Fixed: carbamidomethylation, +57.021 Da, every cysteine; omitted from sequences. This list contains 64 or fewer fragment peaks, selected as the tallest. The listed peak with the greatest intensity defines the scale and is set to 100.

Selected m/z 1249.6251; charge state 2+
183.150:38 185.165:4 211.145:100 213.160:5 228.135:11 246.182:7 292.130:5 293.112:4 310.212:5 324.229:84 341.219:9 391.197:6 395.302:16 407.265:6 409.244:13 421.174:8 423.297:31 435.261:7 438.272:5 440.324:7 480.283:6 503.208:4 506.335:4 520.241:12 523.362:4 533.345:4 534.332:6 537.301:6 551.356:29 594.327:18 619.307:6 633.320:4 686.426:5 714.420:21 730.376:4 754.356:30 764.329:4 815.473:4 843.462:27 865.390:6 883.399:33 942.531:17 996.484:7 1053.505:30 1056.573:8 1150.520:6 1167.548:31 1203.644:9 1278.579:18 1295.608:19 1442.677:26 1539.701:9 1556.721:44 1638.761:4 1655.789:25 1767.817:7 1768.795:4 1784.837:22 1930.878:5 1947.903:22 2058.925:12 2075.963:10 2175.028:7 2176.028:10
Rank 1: PLIVQYEVNFQNGIECGGAYVK
Conf.: very high, 99%
Next best: n/a
PTMs: only the fixed ones | Molecular formula: C113H172N28O34S | Explained intensity: 94% | Bond coverage: 19 of 21 | Protein: Calnexin (CANX, P27824) | Residues: 145-166 | Observed mass: 2497.236 Da
Explained peaks: 183.150: a2+; 185.165: int(IV-CO); 211.145: b2+; 213.160: int(IV); 228.135: int(VQ); 246.182: y2+; 292.130: int(QY); 293.112: int(YE); 324.229: b3+; 341.219: int(IVQ); 391.197: int(VQY); 395.302: a4+; 409.244: y3+; 421.174: int(QYE); 423.297: b4+; 480.283: y4+; 520.241: int(VQYE); 523.362: a5+; 533.345: b5-H2O+; 534.332: b5-NH3+; 537.301: y5+; 551.356: b5+; 594.327: y6+; 686.426: a6+; 714.420: b6+; 754.356: y7+; 815.473: a7+; 843.462: b7+; 865.390: y8-H2O+; 883.399: y8+; 942.531: b8+; 996.484: y9+; 1053.505: y10+; 1056.573: b9+; 1150.520: y11-NH3+; 1167.548: y11+; 1203.644: b10+; 1278.579: y12-NH3+; 1295.608: y12+; 1442.677: y13+; 1539.701: y14-NH3+; 1556.721: y14+; 1638.761: y15-NH3+; 1655.789: y15+; 1767.817: y16-NH3+; 1784.837: y16+; 1930.878: y17-NH3+; 1947.903: y17+; 2058.925: y18-NH3+; 2075.963: y18+; 2175.028: y19+; 2176.028: y19+ isotope

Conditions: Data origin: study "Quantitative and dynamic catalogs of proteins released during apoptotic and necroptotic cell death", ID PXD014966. In terms of species, the sample is from Homo sapiens. Digestion protease: trypsin. Fragmentation method: HCD.